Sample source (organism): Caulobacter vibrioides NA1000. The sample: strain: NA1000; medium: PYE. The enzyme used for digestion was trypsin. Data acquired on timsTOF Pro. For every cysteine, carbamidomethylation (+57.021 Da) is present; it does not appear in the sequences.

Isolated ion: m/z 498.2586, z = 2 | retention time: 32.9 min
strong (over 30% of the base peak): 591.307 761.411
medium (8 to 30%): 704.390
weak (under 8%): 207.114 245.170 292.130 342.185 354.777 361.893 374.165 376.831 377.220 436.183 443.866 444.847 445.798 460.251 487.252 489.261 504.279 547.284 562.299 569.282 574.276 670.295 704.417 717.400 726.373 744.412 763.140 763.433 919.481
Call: SFGLSLTDR
Match probability: 0.99
Modifications: none
Theoretical neutral mass: 994.5084 Da
Error: -5.7 ppm
Explained intensity: 73%
Backbone bonds with an ion: 4 of 8
From protein: Transporter, major facilitator superfamily (CCNA_00339, A0A0H3C6K2)
Position in protein: 268-276
Taxon: Caulobacter vibrioides
Neutral mass: 994.503 Da
Residues whose order the peaks leave open: S1-F2, L6-R9
Fragment assignments:
| m/z | ion |
|---|---|
| 504.279 | y4 |
| 591.307 | y5 |
| 704.390 | y6 |
| 761.411 | y7 |
| 292.130 | b3 |
| 374.165 | y3-NH3 |
| 487.252 | y4-NH3 |
| 574.276 | y5-NH3 |
| 207.114 | a2 |